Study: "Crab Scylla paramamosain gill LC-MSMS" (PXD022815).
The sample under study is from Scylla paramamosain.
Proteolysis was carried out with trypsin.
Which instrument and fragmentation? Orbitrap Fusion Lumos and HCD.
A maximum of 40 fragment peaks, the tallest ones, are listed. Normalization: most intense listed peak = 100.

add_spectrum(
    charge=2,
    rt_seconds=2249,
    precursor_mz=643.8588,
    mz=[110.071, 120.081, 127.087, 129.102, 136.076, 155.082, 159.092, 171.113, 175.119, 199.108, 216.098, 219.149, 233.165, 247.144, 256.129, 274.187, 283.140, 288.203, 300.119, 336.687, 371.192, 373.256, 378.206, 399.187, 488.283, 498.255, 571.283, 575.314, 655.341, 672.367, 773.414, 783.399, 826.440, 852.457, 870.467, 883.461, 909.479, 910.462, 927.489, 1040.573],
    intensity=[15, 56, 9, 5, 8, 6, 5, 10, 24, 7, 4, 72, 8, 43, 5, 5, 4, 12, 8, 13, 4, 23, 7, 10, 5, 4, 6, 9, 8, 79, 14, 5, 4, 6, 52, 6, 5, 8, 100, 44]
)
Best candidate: VFLGPTPSDVVR (confident, 99%)
Mods: none | Molecular formula: C59H95N15O17 | Calculated mass: 1285.7030 Da | Precursor mass error: +0.0 ppm | Matched intensity: 88% | Protein: P-type domain-containing protein (O3P69_010470, A0AAW0TUN8) | Protein positions: 439-450 | Protein's organism: Scylla paramamosain | Termini: one end was not made by the enzyme
Annotated peaks:
120.081 → F immonium
127.087 → GP-CO internal
155.082 → GP internal
171.113 → LG internal
175.119 → y1
199.108 → PT internal
219.149 → a2
247.144 → b2
256.129 → GPT internal
274.187 → y2
300.119 → PSD internal
336.687 → y6++
373.256 → y3
378.206 → y7-H2O++
399.187 → PSDV internal
488.283 → y4
498.255 → PSDVV internal
575.314 → y5
655.341 → y6-NH3
672.367 → y6
773.414 → y7
852.457 → y8-H2O
870.467 → y8
909.479 → y9-H2O
910.462 → y9-NH3
927.489 → y9
1040.573 → y10